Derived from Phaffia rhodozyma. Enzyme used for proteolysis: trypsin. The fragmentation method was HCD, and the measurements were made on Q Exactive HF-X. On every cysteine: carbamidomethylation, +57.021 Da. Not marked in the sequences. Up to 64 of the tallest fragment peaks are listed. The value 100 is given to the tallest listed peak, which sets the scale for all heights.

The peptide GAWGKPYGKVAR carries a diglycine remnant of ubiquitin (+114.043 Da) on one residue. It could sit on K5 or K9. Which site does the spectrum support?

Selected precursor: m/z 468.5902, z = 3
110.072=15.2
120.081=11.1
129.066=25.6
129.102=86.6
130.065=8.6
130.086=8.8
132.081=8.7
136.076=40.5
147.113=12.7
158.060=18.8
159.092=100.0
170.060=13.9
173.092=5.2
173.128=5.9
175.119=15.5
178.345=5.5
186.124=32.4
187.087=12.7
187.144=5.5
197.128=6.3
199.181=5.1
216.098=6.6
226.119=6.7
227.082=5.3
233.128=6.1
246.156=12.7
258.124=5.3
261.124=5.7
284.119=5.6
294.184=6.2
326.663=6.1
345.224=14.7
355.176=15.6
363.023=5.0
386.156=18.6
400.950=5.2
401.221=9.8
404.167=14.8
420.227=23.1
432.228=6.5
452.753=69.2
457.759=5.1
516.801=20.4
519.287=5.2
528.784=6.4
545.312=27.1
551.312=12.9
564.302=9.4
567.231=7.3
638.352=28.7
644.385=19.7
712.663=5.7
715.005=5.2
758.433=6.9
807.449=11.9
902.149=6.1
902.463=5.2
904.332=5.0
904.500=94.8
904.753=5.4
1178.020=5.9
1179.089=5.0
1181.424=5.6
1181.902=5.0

K9 accounts for y7++ at 452.753, y5 at 644.385 and y7 at 904.500, which K5 cannot do. The modification is assigned to K9: GAWGKPYGK(+114.04)VAR.

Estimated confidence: 99%
Fragment assignments: 129.066 -> b2, 136.076 -> imm(Y), 159.092 -> imm(W), 175.119 -> y1, 186.124 -> internal-GK, 233.128 -> internal-PY-CO, 246.156 -> y2, 258.124 -> internal-AW, 261.124 -> internal-PY, 294.184 -> y4++, 345.224 -> y3, 452.753 -> y7++, 516.801 -> y8++, 545.312 -> y9++, 638.352 -> y10++, 644.385 -> y5, 807.449 -> y6, 904.500 -> y7
Likely also present: HEHYLASQM(+15.99)GLRPGMK (4+, m/z 468.48): 147.113 -> y1, 404.167 -> b3, 432.228 -> y4, 567.231 -> b4, 758.433 -> y7